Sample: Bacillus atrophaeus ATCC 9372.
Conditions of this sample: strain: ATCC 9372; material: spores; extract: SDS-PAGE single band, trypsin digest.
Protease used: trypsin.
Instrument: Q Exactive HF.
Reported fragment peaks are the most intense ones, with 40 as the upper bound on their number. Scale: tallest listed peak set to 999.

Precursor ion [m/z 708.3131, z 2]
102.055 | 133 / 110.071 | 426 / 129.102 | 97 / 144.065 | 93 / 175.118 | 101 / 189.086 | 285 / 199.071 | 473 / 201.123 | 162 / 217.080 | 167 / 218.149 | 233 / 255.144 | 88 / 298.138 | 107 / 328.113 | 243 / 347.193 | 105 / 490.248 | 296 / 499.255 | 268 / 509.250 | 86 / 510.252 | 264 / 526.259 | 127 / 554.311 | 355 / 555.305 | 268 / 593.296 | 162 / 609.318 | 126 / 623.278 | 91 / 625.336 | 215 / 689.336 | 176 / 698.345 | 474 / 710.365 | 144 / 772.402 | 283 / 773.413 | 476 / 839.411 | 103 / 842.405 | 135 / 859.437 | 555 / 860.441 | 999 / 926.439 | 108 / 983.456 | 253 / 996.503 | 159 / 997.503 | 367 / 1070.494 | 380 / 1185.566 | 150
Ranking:
- DTESGSETVYEAK, probability 0.99
PTMs: none | Elemental formula: C58H90N14O27 | Calculated mass: 1414.6100 Da | Precursor mass error: +1.2 ppm | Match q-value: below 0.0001 | Protein match: L-lysine N6-monooxygenase MbtG (BATR1942_02540, A0ABM5LUN7)
Peak labels: y2 218.149; y3 347.193; y4 510.252; y5 609.318; y6 710.365; y7 839.411; y8 926.439; y9 983.456; y10 1070.494; b2 217.080; y1-18 129.102; y2-17 201.123; b2-18 199.071; b3-18 328.113; a2 189.086; immonium E 102.055